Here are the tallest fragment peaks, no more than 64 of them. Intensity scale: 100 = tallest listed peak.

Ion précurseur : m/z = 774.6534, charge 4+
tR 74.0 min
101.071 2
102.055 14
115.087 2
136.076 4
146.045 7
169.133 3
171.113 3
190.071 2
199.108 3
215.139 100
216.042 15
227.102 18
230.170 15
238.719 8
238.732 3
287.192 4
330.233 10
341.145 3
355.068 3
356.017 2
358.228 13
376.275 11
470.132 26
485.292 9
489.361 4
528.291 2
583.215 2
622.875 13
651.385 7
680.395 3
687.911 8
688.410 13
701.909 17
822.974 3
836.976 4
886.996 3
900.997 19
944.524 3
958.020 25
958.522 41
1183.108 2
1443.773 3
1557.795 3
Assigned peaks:
| m/z | ion |
|---|---|
| 102.055 | imm(E) |
| 136.076 | imm(Y) |
| 171.113 | internal LG |
| 199.108 | internal TP |
| 215.139 | y2+ |
| 216.042 | imm(Y(ph)) |
| 227.102 | internal PE |
| 230.170 | intact tag |
| 287.192 | b1+ |
| 330.233 | a2+ |
| 341.145 | internal ENP |
| 358.228 | b2+ |
| 470.132 | internal PEY[+79.9663] |
| 583.215 | internal PEY[+79.9663]L |
| 622.875 | b8++ |
| 651.385 | b9++ |
| 701.909 | b10++ |
| 900.997 | b14++ |
| 958.020 | b15++ |
| 958.522 | b15++ 13C |
Candidate sequences:
  [+229.1629]-GAPPSTFK[+229.1629]GTPTAENPEY[+79.9663]LGLDVPV (highly likely)
Modifications: a TMT 6/10/11-plex tag on the N-terminus, a TMT 6/10/11-plex tag on K8 and phosphorylation on Y18
Formula: C132[13C]8H218N29[15N]2O45P
Calculated monoisotopic mass: 3094.5670 Da
Error: +5.7 ppm
Bonds covered: 8 of 24
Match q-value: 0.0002
Protein: Receptor tyrosine-protein kinase erbB-2 (ERBB2, P04626)
Protein positions: 1231-1255
Protein's organism: Homo sapiens

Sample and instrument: Material from Homo sapiens was analysed. Sample details: material: epithelial cells; health: HER2-positive breast cancer; extract: phosphotyrosine immunoprecipitation and IMAC phosphopeptide enrichment. Enzyme used for proteolysis: trypsin. Spectra were acquired by HCD fragmentation; the instrument was Q Exactive.